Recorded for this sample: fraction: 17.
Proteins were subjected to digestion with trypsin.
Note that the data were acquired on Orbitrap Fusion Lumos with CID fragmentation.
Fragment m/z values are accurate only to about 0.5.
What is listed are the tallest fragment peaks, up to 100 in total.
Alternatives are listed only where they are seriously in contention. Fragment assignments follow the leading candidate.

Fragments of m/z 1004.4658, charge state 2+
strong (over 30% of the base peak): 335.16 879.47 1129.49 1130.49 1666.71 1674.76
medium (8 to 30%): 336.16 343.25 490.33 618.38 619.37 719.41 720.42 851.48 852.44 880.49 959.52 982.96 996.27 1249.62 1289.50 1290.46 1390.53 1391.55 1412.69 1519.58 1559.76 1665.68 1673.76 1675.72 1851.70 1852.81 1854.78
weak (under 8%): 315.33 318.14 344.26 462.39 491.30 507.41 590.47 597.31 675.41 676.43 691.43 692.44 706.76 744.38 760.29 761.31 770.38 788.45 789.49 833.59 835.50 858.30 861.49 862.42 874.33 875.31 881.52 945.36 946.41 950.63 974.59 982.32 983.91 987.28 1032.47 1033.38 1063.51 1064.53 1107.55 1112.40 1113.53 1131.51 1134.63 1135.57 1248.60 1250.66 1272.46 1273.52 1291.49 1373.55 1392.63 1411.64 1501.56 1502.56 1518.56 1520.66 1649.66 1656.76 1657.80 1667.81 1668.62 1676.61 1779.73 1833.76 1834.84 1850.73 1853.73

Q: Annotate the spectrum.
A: 335.16 y2 +C(cam)R | 597.31 y4 +FD | 760.29 y5 +Y | 874.33 y6 +N | 945.36 y7 +A | 1032.47 y8 +S | 1129.49 y9 +P | 1289.50 y10 +C(cam) | 1390.53 y11 +T | 1518.56 y12 +Q | 1665.68 y13 +F | 343.25 b1 +(tmt)-I | 490.33 b2 +F | 618.38 b3 +Q | 719.41 b4 +T | 879.47 b5 +C(cam) | 1063.51 b7 +PS | 1134.63 b8 +A | 1248.60 b9 +N | 1411.64 b10 +Y | 1673.76 b12 +FD | 1833.76 b13 +C(cam) | 318.14 y2-17 | 1112.40 y9-17 | 1272.46 y10-17 | 1373.55 y11-17 | 1501.56 y12-17 | 861.49 b5-18 | 862.42 b5-17 | 959.52 b6-17 | 1656.76 b12-17 | 315.33 a1 | 462.39 a2 | 590.47 a3 | 691.43 a4 | 851.48 a5 | 996.27 prec-17^2 | 491.30 b2 isotope | 1113.53 y9-17 isotope

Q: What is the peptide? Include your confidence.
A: (tmt)-IFQTC(cam)PSANYFDC(cam)R
Conf.: confident

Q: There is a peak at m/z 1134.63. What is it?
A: m/z 1134.63 represents b8, namely the first 8 residues (IFQTCPSA), charge 1+.

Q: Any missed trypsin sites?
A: Count: 0.